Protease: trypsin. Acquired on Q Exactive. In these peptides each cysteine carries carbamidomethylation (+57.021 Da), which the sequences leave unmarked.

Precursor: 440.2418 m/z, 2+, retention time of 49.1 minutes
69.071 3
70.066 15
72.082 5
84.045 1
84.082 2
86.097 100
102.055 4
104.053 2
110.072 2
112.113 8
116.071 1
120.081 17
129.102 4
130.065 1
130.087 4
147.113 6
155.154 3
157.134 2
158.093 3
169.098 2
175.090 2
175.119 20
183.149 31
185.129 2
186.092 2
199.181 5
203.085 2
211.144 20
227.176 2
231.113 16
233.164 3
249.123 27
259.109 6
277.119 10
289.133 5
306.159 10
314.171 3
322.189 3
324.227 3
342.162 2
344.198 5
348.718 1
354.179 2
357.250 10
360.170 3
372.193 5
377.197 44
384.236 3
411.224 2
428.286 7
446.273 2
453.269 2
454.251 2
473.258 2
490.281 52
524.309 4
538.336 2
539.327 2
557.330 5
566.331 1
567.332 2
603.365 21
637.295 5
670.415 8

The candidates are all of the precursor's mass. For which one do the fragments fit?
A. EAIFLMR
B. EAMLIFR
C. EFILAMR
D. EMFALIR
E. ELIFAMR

EFILAMR, labeled C.

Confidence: confident
Ions assigned:
L/I immonium: 86.097
y4: 490.281
y3: 377.197
a2: 249.123
y5: 603.365
y1: 175.119
F immonium: 120.081
b2: 277.119
y2: 306.159
b2-H2O: 259.109
b3-H2O: 372.193
IL-CO internal: 199.181
y2-NH3: 289.133
a1: 102.055
y1-NH3: 158.093
y3-NH3: 360.170
y4-NH3: 473.258
M immonium: 104.053
IL internal: 227.176
LA-CO internal: 157.134
AM-CO internal: 175.090
AM internal: 203.085
LA internal: 185.129
E-H2O immonium: 84.045